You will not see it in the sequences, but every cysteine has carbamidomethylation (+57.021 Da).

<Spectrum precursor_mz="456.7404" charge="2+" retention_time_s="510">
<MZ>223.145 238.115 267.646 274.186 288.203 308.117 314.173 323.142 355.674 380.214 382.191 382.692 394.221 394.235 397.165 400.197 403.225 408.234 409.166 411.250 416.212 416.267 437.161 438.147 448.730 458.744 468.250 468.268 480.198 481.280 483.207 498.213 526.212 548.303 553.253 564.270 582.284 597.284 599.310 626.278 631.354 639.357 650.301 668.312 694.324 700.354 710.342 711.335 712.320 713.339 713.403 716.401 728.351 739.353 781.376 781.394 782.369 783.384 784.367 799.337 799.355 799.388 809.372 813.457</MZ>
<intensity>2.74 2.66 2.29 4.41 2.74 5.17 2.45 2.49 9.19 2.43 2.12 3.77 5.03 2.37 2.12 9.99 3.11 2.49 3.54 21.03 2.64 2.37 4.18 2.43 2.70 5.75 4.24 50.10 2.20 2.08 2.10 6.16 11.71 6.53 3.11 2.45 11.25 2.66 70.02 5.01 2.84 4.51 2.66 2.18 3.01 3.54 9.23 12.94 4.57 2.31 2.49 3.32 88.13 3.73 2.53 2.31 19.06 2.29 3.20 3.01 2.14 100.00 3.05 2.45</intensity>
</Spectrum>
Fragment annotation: 274.186 = y2; 314.173 = b3; 355.674 = y6-H2O^2; 394.221 = y3-NH3; 400.197 = y7^2; 411.250 = y3; 468.268 = y4; 582.284 = y5-NH3; 599.310 = y5; 710.342 = y6-H2O; 728.351 = y6; 781.376 = y7-H2O; 782.369 = y7-NH3; 799.388 = y7
Peptide matches:
#1 IAEMGHVR (confidence 99%)
PTMs: none; Chemical formula: C38H65N13O11S; Calculated monoisotopic mass: 911.4647 Da; Mass error: +1.7 ppm; Intensity explained: 70%; Bonds covered: 6 of 7; Residues the ladder does not order: V7-R8

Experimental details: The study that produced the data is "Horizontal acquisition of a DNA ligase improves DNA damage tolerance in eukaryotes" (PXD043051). The sample under study is from Adineta vaga. Sample details: material: whole animal soluble protein extract. The digest was prepared with trypsin. MS used: timsTOF Pro.